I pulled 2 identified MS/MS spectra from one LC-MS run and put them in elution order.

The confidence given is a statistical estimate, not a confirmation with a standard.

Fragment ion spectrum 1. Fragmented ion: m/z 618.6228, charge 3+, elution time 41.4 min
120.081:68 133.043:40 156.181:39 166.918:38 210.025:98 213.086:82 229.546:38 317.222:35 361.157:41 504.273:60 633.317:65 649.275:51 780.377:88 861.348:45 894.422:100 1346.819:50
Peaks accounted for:
m/z 504.273: y4
m/z 633.317: y5
m/z 780.377: y6
m/z 894.422: y7
m/z 649.275: b5
m/z 861.348: b7
m/z 213.086: internal PD
m/z 120.081: imm(F)
m/z 133.043: imm(C(cam))
Candidate: KM[+15.9949]NVC[+57.0215]PDVNFEELSR
ID confidence: 90%

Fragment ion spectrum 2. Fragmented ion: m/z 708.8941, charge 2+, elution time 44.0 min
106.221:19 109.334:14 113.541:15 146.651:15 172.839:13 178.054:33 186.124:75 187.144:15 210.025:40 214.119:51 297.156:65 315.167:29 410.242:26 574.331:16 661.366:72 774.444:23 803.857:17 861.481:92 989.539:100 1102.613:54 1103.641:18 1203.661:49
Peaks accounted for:
m/z 574.331: y6
m/z 661.366: y7
m/z 774.444: y8
m/z 861.481: y9
m/z 989.539: y10
m/z 1102.613: y11
m/z 1203.661: y12
m/z 214.119: b2
m/z 315.167: b3
m/z 297.156: b3-H2O
m/z 410.242: b4-H2O
m/z 186.124: a2
Candidate: NVTIQSISGTGALR
ID confidence: 99%

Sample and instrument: Proteolysis: trypsin. Fragmentation by HCD; spectra measured on Q Exactive.